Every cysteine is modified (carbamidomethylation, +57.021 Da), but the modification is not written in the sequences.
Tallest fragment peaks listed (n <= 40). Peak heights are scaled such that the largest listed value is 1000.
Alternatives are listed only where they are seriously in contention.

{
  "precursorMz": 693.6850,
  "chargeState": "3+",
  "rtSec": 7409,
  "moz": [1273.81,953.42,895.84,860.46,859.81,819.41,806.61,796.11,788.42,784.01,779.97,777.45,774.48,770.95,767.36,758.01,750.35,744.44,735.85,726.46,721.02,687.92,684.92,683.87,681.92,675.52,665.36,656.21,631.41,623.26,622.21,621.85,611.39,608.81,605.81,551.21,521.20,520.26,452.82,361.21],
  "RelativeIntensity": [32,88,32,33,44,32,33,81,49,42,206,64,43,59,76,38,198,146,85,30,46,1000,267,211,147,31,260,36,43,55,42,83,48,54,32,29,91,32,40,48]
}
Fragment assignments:
361.21  y3
521.20  y4
750.35  y7
623.26  y12++
520.26  b5
621.85  b12++
665.36  b13++
744.44  b15++
779.97  b16++
953.42  b19++
819.41  y8-H2O
684.92  b14-H2O++
770.95  b16-H2O++
735.85  b15-NH3++ or b15-H2O++
687.92  precursor-H2O+++
Suggested sequence: LGVIHSQVFGGFSGTACADR, firm
Modified residues: only the fixed ones
Molecular formula: C90H139N27O28S
Error: +15.8 ppm
Explained intensity: 66%
Bonds covered: 8 of 19
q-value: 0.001
Precursor neutral mass: 2078.033 Da
Residues whose order the peaks leave open: L1-H5, S6-V8, F9-F12, G14-T15, A18-D19

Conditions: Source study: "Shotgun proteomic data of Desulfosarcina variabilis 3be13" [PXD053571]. The sample derives from Desulfosarcina variabilis str. Montpellier. Conditions of this sample: strain: 3be13; material: cell pellet. Proteolysis: trypsin. These spectra were measured on Bruker Daltonics amaZon series. Fragments were measured at unit resolution, so match them within 0.5 m/z.